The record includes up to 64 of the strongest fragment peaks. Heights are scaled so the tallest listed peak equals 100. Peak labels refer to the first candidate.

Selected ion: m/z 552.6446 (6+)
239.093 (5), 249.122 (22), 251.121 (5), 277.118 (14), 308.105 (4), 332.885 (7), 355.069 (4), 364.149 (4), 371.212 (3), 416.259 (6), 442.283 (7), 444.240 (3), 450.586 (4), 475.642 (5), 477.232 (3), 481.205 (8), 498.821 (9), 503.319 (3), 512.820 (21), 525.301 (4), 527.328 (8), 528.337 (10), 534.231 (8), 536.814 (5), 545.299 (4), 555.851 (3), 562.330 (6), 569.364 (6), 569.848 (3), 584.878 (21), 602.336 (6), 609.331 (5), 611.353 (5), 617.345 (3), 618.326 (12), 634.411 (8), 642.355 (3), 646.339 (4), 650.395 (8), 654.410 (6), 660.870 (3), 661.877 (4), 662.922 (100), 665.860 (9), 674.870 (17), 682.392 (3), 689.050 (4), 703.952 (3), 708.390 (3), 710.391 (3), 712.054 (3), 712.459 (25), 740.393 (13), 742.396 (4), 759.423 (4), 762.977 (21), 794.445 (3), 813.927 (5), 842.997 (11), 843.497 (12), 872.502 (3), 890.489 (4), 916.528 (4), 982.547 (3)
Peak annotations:
- y4, 416.259
- y5, 545.299
- y9 2+, 528.337
- y10 2+, 584.878
- y11 2+, 634.411
- y12 2+, 662.922
- y12 3+, 442.283
- y13 2+, 712.459
- y14 2+, 762.977
- y15 2+, 842.997
- y15 3+, 562.330
- y16 2+, 916.528
- y16 3+, 611.353
- b2, 277.118
- b3, 364.149
- b4, 477.232
- b11 2+, 618.326
- b12 2+, 674.870
- b13 2+, 740.393
- b14 2+, 813.927
- y12-NH3 2+, 654.410
- y13-NH3 2+, 703.952
- b12-H2O 2+, 665.860
- a2, 249.122
- int(FC[+57.0215]), 308.105
- int(RKLE), 527.328
- int(PRPHAS), 646.339
- y15 2+ isotope, 843.497
Top candidate: FESILPRPHASIMFC[+57.0215]TVGVLLRKLEAGIR 99%
Mods: carbamidomethylation on C15
Monoisotopic mass: 3309.8206 Da
Explained intensity: 67%
Backbone bonds with an ion: 15 of 28
Order taken from the database: F1-E2, L5-S11, L21-L24, A26-R29

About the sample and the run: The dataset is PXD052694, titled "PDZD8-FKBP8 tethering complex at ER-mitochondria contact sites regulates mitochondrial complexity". Origin (species): Mus musculus. Sample details: strain: Neuro2a; material: cells; genotype: Pdzd8-V5-TurboID knock-in; treatment: biotin; dose: 50 µM; time: 30 min; medium: DMEM complete; extract: streptavidin-enriched biotinylated peptides. Enzyme: trypsin. Mass spectrometer used: Q Exactive.